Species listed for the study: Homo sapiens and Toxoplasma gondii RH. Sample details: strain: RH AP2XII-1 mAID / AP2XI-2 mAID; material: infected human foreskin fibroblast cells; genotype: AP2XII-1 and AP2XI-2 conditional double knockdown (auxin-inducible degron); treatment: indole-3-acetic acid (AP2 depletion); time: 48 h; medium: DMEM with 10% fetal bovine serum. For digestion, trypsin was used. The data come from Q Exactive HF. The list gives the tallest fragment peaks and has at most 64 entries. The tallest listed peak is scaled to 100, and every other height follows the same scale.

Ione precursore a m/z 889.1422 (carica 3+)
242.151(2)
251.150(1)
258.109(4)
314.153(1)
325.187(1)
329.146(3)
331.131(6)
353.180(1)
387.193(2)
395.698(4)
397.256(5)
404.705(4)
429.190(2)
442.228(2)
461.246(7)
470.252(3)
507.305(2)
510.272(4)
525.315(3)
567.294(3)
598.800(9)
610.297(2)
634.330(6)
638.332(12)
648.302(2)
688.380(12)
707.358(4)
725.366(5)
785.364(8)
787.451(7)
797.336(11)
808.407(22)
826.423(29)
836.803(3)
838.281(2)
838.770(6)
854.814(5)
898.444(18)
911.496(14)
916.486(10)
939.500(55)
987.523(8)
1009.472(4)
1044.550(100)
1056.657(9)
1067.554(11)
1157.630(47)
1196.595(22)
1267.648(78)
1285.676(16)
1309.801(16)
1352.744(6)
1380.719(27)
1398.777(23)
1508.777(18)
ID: no reliable match
Precursor neutral mass: 2664.405 Da